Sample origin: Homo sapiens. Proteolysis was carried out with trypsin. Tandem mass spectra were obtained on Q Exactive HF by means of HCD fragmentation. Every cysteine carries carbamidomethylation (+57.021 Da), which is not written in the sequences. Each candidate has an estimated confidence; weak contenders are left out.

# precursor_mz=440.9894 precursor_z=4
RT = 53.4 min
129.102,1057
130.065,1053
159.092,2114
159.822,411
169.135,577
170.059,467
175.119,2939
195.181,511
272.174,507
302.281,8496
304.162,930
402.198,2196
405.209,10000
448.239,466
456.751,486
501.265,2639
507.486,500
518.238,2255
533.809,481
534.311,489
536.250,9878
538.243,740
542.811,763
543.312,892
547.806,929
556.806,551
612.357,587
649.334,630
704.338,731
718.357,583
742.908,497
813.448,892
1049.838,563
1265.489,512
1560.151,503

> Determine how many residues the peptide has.
The peptide is 15 residues long.

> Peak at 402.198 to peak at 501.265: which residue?
Between the peaks lies a gap of 99.067, matching valine (V), for which the residue mass is 99.068.

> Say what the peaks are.
y_1 +R 175.119
y_2 +E 304.162
y_3 +T 405.209
y_4 +M 536.250
y_5 +I 649.334
b_4 402.198
b_5 +V 501.265
b_8^2+ +PKW 456.751
b_10^2+ +IS 556.806
y_4-H2O 518.238
y_6-H2O 718.357
b_8-NH3^2+ 448.239
b_10-H2O^2+ 547.806
immonium W 159.092

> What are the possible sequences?
KGTDVPKWISIMTER - 0.99

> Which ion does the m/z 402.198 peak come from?
The peak at m/z 402.198 is the ion b_4, which here means the first 4 residues (KGTD), charge 1+.